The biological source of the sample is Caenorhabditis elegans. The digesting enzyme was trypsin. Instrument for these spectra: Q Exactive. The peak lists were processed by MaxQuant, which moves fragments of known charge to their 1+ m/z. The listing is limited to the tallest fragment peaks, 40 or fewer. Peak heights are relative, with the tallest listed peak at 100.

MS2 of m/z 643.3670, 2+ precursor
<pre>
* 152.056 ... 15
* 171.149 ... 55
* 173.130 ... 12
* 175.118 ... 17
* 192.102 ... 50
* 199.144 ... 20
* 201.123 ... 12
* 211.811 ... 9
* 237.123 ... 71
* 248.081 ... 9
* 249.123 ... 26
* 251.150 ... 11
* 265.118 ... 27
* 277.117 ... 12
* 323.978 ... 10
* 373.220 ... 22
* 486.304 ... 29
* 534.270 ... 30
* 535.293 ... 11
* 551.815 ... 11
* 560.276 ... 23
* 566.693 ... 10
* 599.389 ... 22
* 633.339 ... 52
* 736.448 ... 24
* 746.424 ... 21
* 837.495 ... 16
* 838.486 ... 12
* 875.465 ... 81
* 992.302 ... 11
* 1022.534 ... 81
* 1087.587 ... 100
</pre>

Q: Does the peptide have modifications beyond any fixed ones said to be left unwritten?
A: Nope.

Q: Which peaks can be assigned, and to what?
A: 175.118 -> y1, 373.220 -> y3, 486.304 -> y4, 599.389 -> y5, 736.448 -> y6, 837.495 -> y7, 1087.587 -> y9, 199.144 -> b2, 535.293 -> y9-H2O++, 171.149 -> a2

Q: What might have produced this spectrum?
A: VVSYTHLLPTR, probability 0.99

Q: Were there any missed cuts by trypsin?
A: Missed sites: 0.

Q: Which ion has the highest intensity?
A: At m/z 1087.587 the ion is y9, which denotes the last 9 residues (SYTHLLPTR), charge 1+.

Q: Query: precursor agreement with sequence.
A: The error is +0.3 ppm, given a calculated m/z of 643.3668.